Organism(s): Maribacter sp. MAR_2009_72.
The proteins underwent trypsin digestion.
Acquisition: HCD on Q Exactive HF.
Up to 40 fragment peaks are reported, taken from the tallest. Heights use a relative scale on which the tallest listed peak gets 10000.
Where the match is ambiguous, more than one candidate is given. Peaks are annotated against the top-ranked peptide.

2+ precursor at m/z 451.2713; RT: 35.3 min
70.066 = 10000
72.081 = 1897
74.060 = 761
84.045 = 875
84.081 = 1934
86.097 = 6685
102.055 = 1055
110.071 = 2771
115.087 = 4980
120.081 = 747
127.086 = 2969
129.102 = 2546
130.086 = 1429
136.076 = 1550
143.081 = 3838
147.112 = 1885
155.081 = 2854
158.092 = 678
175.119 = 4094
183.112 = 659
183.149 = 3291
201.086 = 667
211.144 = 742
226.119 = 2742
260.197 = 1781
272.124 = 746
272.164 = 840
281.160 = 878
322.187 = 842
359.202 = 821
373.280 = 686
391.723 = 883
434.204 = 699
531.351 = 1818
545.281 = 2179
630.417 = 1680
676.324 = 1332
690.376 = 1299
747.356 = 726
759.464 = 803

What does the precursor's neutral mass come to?
The value is 900.528 Da, the product of (m/z − 1.00728) and 2.

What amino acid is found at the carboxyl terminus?
K (lysine).

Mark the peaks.
147.112 y1 +K, 260.197 y2 +L, 373.280 y3 +I, 531.351 y5 +SA, 630.417 y6 +V, 759.464 y7 +E, 143.081 b2 +AA, 272.124 b3 +E, 129.102 y1-H2O, 130.086 y1-NH3, 115.087 a2, 72.081 V immonium, 84.045 E-H2O immonium, 84.081 K-NH3 immonium, 86.097 L/I immonium, 102.055 E immonium

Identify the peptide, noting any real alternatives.
AAEVSAILK (0.99)
Probable co-eluting peptide: GPAMWSPR (2+), giving 155.081 b2, 175.119 y1, 226.119 b3, 359.202 y3, 545.281 y4, 676.324 y5, 747.356 y6